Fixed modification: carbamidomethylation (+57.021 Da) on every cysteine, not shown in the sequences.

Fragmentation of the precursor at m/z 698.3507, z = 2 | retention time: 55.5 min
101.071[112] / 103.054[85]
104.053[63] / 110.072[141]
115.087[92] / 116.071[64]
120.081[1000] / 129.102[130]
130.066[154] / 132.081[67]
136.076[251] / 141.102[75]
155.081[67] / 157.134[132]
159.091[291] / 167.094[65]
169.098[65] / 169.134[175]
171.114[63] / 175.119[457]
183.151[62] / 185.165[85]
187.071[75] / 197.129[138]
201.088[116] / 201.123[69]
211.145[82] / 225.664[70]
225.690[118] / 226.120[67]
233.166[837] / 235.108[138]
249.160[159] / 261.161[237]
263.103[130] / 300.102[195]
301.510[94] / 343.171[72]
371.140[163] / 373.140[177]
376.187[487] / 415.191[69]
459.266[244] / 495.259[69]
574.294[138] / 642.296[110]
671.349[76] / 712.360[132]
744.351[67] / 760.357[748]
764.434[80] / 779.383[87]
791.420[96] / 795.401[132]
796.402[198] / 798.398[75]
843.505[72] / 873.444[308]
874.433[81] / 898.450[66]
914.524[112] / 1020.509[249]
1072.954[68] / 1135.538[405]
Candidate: FIDFLGEDVQGR (0.99)
PTMs: none | Formula: C63H94N16O20 | Error: +2.7 ppm | Matched intensity: 53% | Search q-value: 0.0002 | Neutral mass: 1394.687 Da | Residues the ladder does not order: F1-I2, G6-E7, V9-G11
Peak assignments: 101.071: Q immonium, 120.081: F immonium, 171.114: internal LG, 175.119: y1+, 187.071: internal GE, 233.166: a2+, 235.108: internal DF-CO, 261.161: b2+, 263.103: internal DF, 343.171: y3-NH3+, 376.187: b3+, 459.266: y4+, 574.294: y5+, 760.357: y7+, 873.444: y8+, 1020.509: y9+, 1135.538: y10+

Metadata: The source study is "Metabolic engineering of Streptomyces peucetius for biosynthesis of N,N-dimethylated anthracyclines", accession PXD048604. Sample source (organism): Streptomyces peucetius subsp. caesius. Proteolysis was carried out with trypsin. Acquired on Q Exactive HF with HCD.